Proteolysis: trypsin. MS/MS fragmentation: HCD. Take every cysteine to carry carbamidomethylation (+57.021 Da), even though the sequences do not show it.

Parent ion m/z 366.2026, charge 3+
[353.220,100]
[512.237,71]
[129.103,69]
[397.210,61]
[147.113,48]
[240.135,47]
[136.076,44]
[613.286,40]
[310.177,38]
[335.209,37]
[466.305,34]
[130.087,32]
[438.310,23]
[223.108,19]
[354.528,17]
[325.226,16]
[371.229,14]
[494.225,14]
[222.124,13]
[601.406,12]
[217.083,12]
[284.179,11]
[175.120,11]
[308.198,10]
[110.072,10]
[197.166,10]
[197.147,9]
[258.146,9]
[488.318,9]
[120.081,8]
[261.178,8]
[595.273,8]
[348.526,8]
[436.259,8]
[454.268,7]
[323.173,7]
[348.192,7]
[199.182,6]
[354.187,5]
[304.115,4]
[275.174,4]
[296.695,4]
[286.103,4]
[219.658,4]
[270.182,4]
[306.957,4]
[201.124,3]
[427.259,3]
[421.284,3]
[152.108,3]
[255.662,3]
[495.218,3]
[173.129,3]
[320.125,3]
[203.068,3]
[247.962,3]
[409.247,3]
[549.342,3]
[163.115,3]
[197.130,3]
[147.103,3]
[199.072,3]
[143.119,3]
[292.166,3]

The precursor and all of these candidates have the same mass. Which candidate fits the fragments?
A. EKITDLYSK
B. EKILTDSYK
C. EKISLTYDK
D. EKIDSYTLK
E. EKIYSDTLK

Pick B, EKILTDSYK. Matched ions (b and y): 4 for A, 7 for B, 3 for C, 3 for D and 3 for E.

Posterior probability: 99%
Annotated peaks: 353.220 -> b(3)-H2O; 512.237 -> y(4); 129.103 -> y(1)-H2O; 397.210 -> y(3); 147.113 -> y(1); 240.135 -> b(2)-H2O; 136.076 -> Y immonium; 613.286 -> y(5); 310.177 -> y(2); 466.305 -> b(4)-H2O; 130.087 -> y(1)-NH3; 371.229 -> b(3); 494.225 -> y(4)-H2O; 217.083 -> int TD; 284.179 -> b(5)-H2O^2; 258.146 -> b(2); 595.273 -> y(5)-H2O; 304.115 -> int TDS; 286.103 -> int TDS-H2O; 203.068 -> int DS; 199.072 -> int TD-H2O; 292.166 -> y(2)-H2O